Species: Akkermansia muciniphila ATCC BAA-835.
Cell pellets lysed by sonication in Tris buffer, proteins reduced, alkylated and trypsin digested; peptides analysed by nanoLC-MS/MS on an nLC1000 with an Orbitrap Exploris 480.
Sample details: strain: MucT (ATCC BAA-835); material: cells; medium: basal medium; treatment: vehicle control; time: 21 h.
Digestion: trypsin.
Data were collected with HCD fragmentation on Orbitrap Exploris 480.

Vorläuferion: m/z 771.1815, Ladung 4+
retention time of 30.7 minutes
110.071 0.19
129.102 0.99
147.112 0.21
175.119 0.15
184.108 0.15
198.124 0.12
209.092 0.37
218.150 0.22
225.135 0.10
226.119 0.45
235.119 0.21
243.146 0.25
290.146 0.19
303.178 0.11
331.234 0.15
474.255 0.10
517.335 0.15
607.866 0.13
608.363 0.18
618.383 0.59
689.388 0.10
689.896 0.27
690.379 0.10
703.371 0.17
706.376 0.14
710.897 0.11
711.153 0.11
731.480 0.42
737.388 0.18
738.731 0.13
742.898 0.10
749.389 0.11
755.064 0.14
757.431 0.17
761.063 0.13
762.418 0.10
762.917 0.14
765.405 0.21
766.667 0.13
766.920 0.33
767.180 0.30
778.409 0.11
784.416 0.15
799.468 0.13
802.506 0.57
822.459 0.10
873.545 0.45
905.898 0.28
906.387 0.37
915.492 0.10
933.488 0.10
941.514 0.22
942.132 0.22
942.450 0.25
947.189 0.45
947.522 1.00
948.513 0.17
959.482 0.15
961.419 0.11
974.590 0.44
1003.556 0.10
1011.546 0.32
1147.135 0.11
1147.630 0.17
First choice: NKPHVNVGTIGH[Oxidation]VDHGKTSLTAAITSVLAK
Confidence in the match: 60%
Labelled peaks:
110.071 0.19 imm. H
129.102 0.99 y1-H2O
147.112 0.21 y1
175.119 0.15 ?
184.108 0.15 ?
198.124 0.12 ?
209.092 0.37 ?
218.150 0.22 y2
225.135 0.10 b2-H2O
226.119 0.45 b2-NH3
235.119 0.21 internal PH
243.146 0.25 b2
290.146 0.19 ?
303.178 0.11 ?
331.234 0.15 y3
474.255 0.10 b9 2+
517.335 0.15 y5
607.866 0.13 ?
608.363 0.18 ?
618.383 0.59 y6
689.388 0.10 ?
689.896 0.27 ?
690.379 0.10 b6
703.371 0.17 b20 3+
706.376 0.14 ?
710.897 0.11 ?
711.153 0.11 ?
731.480 0.42 ?
737.388 0.18 ?
738.731 0.13 ?
742.898 0.10 ?
749.389 0.11 ?
755.064 0.14 ?
757.431 0.17 ?
761.063 0.13 ?
762.418 0.10 ?
762.917 0.14 ?
765.405 0.21 ?
766.667 0.13 prec-H2O 4+
766.920 0.33 prec-NH3 4+
767.180 0.30 ?
778.409 0.11 ?
784.416 0.15 b23 3+
799.468 0.13 y16 2+
802.506 0.57 y8
822.459 0.10 ?
873.545 0.45 y9
905.898 0.28 ?
906.387 0.37 ?
915.492 0.10 ?
933.488 0.10 ?
941.514 0.22 ?
942.132 0.22 ?
942.450 0.25 ?
947.189 0.45 y28 3+
947.522 1.00 b9
948.513 0.17 ?
959.482 0.15 ?
961.419 0.11 ?
974.590 0.44 y10
1003.556 0.10 ?
1011.546 0.32 y20 2+
1147.135 0.11 y23 2+
1147.630 0.17 y23 2+ isotope